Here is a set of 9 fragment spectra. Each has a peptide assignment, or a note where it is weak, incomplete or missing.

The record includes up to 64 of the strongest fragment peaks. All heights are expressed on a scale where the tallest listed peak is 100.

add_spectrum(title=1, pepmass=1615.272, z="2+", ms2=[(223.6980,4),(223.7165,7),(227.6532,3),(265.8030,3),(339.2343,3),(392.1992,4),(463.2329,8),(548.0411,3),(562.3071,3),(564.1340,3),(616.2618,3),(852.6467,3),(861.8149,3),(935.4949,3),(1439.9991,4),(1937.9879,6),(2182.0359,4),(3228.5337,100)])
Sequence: IC[Carbamidomethyl]DQVFALDDDIRYAGVIDDMGALVAGGMK with an M+1 precursor
Certainty: 60%
Next best: something unlisted (40%)
Peak labels: p = 3228.5337 | y5 = 463.2329 | y4 = 392.1992 | y6 = 562.3071

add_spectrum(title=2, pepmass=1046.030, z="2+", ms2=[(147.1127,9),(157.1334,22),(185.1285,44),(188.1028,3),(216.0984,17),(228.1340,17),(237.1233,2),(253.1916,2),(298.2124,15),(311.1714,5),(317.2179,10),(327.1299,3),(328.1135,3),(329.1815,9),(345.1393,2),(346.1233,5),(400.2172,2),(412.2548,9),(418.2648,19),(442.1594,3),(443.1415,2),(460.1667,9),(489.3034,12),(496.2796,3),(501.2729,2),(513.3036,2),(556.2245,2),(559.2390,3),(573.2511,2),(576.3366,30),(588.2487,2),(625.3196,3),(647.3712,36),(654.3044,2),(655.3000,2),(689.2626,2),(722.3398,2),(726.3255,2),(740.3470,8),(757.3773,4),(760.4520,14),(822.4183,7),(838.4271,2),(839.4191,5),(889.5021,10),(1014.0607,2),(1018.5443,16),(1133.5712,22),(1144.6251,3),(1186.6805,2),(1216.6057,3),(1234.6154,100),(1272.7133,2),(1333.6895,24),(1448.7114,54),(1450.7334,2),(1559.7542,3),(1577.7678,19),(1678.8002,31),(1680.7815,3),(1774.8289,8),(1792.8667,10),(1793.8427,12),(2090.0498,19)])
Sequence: ALLNTEDVTDEEIASATGLK with an M+1 precursor
Certainty: 99%
Next best: none found
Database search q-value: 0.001
Residues whose order the peaks leave open: A1-L2, G18-L19
Peak labels: y12 = 1234.6154 | y14 = 1448.7114 | b2 = 185.1285 | y7 = 647.3712 | y16 = 1678.8002 | y6 = 576.3366 | y13 = 1333.6895 | a2 = 157.1334 | y11 = 1133.5712 | y15 = 1577.7678 | p = 2090.0498 | y4 = 418.2648 | int. LN = 228.1340 | int. NT = 216.0984 | y10 = 1018.5443 | b3 = 298.2124 | y8 = 760.4520 | y5 = 489.3034 | y3 = 317.2179 | y9 = 889.5021 | y1 = 147.1127 | b4 = 412.2548 | int. NTED = 460.1667 | int. LNT = 329.1815 | b7-NH3 = 740.3470 | y17-H2O = 1774.8289 | b8-NH3 = 839.4191 | int. LNT-H2O = 311.1714 | int. TED = 346.1233 | b7 = 757.3773 | int. NTE-H2O = 327.1299 | b5-NH3 = 496.2796 | b6-NH3 = 625.3196 | y12-H2O = 1216.6057 | int. TED-H2O = 328.1135 | y15-H2O = 1559.7542 | int. NT-CO = 188.1028 | b5 = 513.3036 | int. NTE = 345.1393 | b8-H2O = 838.4271

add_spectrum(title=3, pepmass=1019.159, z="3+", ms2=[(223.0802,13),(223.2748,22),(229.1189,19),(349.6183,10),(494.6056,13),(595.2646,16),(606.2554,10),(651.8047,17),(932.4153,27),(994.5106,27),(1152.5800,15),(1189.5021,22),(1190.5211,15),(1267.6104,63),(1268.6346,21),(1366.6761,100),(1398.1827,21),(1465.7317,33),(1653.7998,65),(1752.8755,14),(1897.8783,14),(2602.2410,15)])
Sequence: KAQC[Carbamidomethyl]DTDLQELVGMVVDASFKLNEMGR with an M+1 precursor
Certainty: 90%
Next best: none found
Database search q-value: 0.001
Residues whose order the peaks leave open: K1-L8, Q9-E10, G13-M14, A18-S19, F20-L22, N23-R27
Peak labels: y12 = 1366.6761 | y15 = 1653.7998 | y11 = 1267.6104 | y13 = 1465.7317 | b8 = 932.4153 | y8 = 994.5106 | b10 = 1189.5021 | int. DL = 229.1189 | b11^2+ = 651.8047 | b10^2+ = 595.2646 | y10 = 1152.5800 | y16 = 1752.8755 | y5 = 606.2554

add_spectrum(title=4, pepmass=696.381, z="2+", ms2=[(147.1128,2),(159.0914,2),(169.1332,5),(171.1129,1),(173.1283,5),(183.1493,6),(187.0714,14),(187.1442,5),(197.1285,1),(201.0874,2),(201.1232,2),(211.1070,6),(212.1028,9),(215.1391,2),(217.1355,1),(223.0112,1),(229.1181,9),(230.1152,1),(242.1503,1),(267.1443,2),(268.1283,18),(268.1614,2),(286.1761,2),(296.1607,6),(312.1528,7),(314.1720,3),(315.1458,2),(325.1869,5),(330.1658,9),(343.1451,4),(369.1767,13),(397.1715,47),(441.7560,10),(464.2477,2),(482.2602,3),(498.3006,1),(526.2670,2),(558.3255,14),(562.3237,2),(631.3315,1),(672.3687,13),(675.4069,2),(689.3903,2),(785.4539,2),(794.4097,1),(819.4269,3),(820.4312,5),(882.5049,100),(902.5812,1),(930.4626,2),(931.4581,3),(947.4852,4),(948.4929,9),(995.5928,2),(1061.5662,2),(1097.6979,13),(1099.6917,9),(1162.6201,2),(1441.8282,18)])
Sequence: LN[Ammonia-loss]GEIPINPSGGLK
Certainty: 75%
Next best: something unlisted (25%)
Peak labels: y9 = 882.5049 | b4 = 397.1715 | b3 = 268.1283 | y6 = 558.3255 | int. GE = 187.0714 | y7 = 672.3687 | a4 = 369.1767 | y9^2+ = 441.7560 | int. NP = 212.1028 | b2 = 211.1070 | int. PIN = 325.1869 | y1 = 147.1128 | y10 = 995.5928 | y8 = 785.4539 | y10^2+ = 498.3006 | int. GL = 171.1129 | y13-NH3^2+ = 631.3315

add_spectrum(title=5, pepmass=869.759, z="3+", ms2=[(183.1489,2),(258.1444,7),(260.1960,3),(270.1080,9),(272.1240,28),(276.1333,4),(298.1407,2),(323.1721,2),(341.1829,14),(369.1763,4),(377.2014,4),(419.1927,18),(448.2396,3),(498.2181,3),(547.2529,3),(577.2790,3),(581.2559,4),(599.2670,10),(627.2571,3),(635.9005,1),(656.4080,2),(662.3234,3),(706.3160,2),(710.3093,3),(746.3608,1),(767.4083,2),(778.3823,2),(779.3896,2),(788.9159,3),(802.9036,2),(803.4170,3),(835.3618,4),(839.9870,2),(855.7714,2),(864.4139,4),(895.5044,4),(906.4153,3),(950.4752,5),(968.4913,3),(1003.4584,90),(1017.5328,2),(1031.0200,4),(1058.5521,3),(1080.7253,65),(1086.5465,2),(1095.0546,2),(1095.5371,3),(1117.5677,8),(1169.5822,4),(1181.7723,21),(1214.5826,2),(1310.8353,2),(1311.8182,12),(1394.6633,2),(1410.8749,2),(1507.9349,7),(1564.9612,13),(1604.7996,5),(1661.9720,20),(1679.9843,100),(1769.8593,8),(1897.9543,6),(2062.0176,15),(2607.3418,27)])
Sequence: [Carbamyl]-DIFQYKVDRDAPIPAEEEATEK
Certainty: 85%
Next best: something unlisted (15%)
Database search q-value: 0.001
Residues whose order the peaks leave open: D1-I2, V7-D8, R9-D10, T20-K22
Peak labels: y9 = 1003.4584 | b2 = 272.1240 | b3 = 419.1927 | y16 = 1769.8593 | y2-H2O = 258.1444 | y17 = 1897.9543 | b13 = 1604.7996 | y7 = 835.3618 | y18^2+ = 1031.0200 | y3 = 377.2014 | b4 = 547.2529 | y8 = 906.4153 | y4 = 448.2396 | b10^2+ = 662.3234 | int. PAEEEA = 627.2571 | b5 = 710.3093 | y5 = 577.2790 | y19^2+ = 1095.0546 | y6 = 706.3160 | y20^3+ = 779.3896 | b13^2+ = 802.9036 | b11 = 1394.6633 | y19-NH3^2+ = 1086.5465 | int. PAE = 298.1407 | y14^2+ = 778.3823 | b12^2+ = 746.3608

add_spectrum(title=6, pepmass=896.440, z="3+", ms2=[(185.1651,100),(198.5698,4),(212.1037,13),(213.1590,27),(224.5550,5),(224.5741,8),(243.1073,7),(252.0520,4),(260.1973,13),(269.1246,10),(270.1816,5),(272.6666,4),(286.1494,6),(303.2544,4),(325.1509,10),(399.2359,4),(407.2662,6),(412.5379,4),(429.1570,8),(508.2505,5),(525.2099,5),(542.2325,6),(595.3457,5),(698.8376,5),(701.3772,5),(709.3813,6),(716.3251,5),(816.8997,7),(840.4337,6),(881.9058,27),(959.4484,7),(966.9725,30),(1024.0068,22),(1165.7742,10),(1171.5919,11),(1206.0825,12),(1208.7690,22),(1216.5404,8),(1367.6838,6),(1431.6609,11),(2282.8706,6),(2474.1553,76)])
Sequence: VIGPNC[Carbamidomethyl]LGIMSLSKDNM[Oxidation]MNSTFLK with an M+1 precursor
Certainty: 85%
Next best: VIGPNC[Carbamidomethyl]LGIMSLSKDNMM[Oxidation]NSTFLK with an M+1 precursor (5%)
The fragments leave the site open.
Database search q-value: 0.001
Residues whose order the peaks leave open: V1-I2, P4-L7, G8-I9, M10-L12, S13-K14, D15-M17, S20-T21, L23-K24
Peak labels for the leading candidate: a2 = 185.1651 | y22 = 2474.1553 | y17^2+ = 966.9725 | b2 = 213.1590 | y15^2+ = 881.9058 | y2 = 260.1973 | int. PN = 212.1037 | y12 = 1431.6609 | int. GPN = 269.1246 | int. GPNC[Carbamidomethyl] = 429.1570 | y10 = 1216.5404 | y3 = 407.2662 | y7 = 840.4337 | y6 = 709.3813 | y12^2+ = 716.3251 | y5 = 595.3457 | b3 = 270.1816

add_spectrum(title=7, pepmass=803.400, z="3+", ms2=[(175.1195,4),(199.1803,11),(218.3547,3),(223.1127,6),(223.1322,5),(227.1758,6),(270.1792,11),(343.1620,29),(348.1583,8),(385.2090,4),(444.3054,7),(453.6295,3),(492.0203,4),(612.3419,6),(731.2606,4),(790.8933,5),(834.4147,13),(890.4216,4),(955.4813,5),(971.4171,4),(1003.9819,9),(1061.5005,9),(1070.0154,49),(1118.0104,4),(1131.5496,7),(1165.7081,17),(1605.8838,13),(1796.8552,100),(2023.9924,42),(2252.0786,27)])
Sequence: [Carbamyl]-LLDNLESNAEYKGMDLDRLR
Certainty: 35%
Next best: something unlisted (65%)
Peak labels: y15 = 1796.8552 | y18^2+ = 1070.0154 | y17 = 2023.9924 | int. LDN = 343.1620 | y19 = 2252.0786 | y14^2+ = 834.4147 | b2 = 270.1792 | y17-NH3^2+ = 1003.9819 | y18-NH3^2+ = 1061.5005 | y3 = 444.3054 | b5 = 612.3419 | y13^2+ = 790.8933 | y16^2+ = 955.4813 | b3 = 385.2090 | y1 = 175.1195 | y15-NH3^2+ = 890.4216

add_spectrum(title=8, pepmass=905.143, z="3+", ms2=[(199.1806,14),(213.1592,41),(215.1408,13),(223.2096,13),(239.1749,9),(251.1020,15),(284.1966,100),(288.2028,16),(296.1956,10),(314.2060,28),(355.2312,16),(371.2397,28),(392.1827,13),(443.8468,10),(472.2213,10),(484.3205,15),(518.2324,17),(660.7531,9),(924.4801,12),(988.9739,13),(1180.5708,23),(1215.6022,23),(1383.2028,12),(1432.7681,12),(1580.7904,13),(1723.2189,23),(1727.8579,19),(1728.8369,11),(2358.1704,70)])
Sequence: AVIAPSFADIFYNNC[Carbamidomethyl]FKNGVLPVR with an M+1 precursor
Certainty: 85%
Next best: something unlisted (15%)
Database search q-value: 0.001
Residues whose order the peaks leave open: A1-I3, P5-I10, Y12-V20, P22-R24
Peak labels: b3 = 284.1966 | y20 = 2358.1704 | int. VI = 213.1592 | y3 = 371.2397 | y14 = 1727.8579 | b4 = 355.2312 | y4 = 484.3205 | y13 = 1580.7904

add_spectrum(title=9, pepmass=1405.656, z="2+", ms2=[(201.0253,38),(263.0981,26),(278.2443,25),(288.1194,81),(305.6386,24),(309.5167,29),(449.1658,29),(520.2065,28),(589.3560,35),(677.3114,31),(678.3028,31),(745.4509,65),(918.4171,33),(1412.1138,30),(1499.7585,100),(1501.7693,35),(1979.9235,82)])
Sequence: DFEGAPTLSYDNPNEDLGEGVTLVEK with an M+1 precursor
Certainty: 80%
Next best: DFEGAPTLSYDN[Deamidated]PNEDLGEGVTLVEK (10%)
The extra dalton could be deamidation or an isotope peak.
Peak labels for the leading candidate: y14 = 1499.7585 | y7 = 745.4509 | y5 = 589.3560 | b9 = 918.4171 | int. PTLSYD = 677.3114 | b4 = 449.1658 | b5 = 520.2065 | b2 = 263.0981

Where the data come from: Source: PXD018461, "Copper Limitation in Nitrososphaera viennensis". This one is from Nitrososphaera viennensis EN76. Digestion protease: trypsin. Mass spectrometer: Q Exactive Plus. Fragments with a clear isotope pattern were recalculated as singly charged ions.